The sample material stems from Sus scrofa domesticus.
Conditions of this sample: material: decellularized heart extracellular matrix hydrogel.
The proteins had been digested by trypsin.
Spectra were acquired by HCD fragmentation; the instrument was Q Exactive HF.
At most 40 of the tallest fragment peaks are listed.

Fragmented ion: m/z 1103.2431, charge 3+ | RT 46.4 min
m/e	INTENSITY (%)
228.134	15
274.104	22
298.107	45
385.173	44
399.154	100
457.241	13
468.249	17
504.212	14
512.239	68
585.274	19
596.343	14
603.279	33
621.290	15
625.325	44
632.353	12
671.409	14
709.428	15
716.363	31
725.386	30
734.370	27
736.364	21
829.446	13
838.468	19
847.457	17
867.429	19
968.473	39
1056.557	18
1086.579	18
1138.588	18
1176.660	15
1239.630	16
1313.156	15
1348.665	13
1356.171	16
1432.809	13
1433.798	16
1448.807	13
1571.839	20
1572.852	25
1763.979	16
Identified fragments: y2 at 298.11; y3 at 399.15; y4 at 512.24; y5 at 625.33; y7 at 867.43; y8 at 968.47; y10 at 1138.59; y11 at 1239.63; b6 at 621.29; b7 at 734.37; b8 at 847.46; b14 at 1571.84; y6-NH3 at 736.36; b5-H2O at 504.21; b6-H2O at 603.28; b7-H2O at 716.36; b8-H2O at 829.45; b10-H2O at 1086.58; int PTAD at 385.17; int ITNQ at 457.24; int EPQI at 468.25; b14 13C at 1572.85
Best candidate: EAFSSVIIKEPQIEPTADLTGITNQLITC(triox)K, 0.40
Neutral mass: 3306.707 Da